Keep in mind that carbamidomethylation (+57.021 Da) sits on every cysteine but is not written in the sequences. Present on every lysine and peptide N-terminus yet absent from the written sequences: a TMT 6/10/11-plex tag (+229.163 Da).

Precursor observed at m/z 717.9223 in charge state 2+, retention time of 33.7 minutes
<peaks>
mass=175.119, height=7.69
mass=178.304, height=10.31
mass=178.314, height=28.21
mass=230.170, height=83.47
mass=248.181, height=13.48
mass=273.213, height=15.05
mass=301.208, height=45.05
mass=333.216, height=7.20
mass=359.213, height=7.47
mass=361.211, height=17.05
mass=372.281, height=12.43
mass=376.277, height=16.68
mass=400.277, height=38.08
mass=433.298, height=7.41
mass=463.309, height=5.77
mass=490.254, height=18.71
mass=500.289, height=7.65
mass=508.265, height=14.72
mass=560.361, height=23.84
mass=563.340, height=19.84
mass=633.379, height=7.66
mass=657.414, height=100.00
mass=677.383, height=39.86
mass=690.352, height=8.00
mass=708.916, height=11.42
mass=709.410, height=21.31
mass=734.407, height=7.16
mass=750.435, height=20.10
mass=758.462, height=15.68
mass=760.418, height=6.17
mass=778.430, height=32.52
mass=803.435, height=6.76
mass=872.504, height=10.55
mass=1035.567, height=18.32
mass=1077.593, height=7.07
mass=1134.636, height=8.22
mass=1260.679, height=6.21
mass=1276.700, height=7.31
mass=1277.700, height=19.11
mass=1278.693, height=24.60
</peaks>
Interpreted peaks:
376.28	y1 +K
463.31	y2 +S
560.36	y3 +P
657.41	y4 +P
758.46	y5 +T
872.50	y6 +N
1035.57	y7 +Y
1134.64	y8 +V
301.21	b1 +A
400.28	b2 +V
563.34	b3 +Y
677.38	b4 +N
778.43	b5 +T
760.42	b5-H2O
273.21	a1
372.28	a2
750.44	a5
708.92	parent-H2O 2+
709.41	parent-NH3 2+
230.17	tag ion
Sequences that fit:
1) AVYNTPPSK - confident
Modified residues: only the fixed ones | Monoisotopic mass: 1433.8284 Da | Mass error: +1.1 ppm | Explained intensity: 70% | Bonds covered: 8 of 8 | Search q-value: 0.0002
Further peaks fit a co-eluting peptide: ETTEIAEGK, charge 2, m/z 718.41; its peaks: y2 433.30, y4 633.38, b4 690.35, b5 803.44, y8 1077.59

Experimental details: The material is from Arabidopsis thaliana. Recorded for this sample: strain: Col-4; material: seedlings; genotype: wild type; medium: half-strength Murashige and Skoog, 1% sucrose, agar; fraction: 5. The proteins underwent trypsin digestion. How were the spectra acquired? On Orbitrap Fusion Lumos, using HCD.